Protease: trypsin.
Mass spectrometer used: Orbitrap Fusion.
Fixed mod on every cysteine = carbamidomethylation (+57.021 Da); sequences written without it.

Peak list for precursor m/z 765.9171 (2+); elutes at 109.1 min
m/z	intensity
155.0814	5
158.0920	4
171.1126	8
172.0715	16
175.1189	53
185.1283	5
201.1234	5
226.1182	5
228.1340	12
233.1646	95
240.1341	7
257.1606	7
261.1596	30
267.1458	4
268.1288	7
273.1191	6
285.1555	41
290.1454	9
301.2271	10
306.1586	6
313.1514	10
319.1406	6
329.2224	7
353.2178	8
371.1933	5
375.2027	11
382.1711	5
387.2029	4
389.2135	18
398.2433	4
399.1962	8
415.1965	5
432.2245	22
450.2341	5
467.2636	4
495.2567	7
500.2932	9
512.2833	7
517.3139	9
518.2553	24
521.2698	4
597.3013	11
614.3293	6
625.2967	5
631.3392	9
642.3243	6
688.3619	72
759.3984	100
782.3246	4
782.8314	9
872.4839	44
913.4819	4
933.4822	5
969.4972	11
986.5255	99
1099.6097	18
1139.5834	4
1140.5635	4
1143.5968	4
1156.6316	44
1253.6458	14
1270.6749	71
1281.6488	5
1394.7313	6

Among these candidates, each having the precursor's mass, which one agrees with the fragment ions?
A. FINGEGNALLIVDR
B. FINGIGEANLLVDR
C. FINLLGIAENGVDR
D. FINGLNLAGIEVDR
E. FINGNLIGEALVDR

Option D: FINGLNLAGIEVDR. b and y ions matched in the spectrum: 9 for A, 10 for B, 7 for C, 15 for D and 11 for E.

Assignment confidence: 99%
Ion assignments:
y1-NH3 158.0920
int GL 171.1126
int NG 172.0715
y1 175.1189
int LA 185.1283
int IN 228.1340
a2 233.1646
b2 261.1596
y2-NH3 273.1191
int ING 285.1555
y2 290.1454
int AGIE 371.1933
b3 375.2027
y3 389.2135
int NGLN 399.1962
b4-NH3 415.1965
b4 432.2245
y4 518.2553
y5 631.3392
b6-NH3 642.3243
y6 688.3619
y7 759.3984
y8 872.4839
y9-NH3 969.4972
y9 986.5255
y10 1099.6097
y11 1156.6316
y12-NH3 1253.6458
y12 1270.6749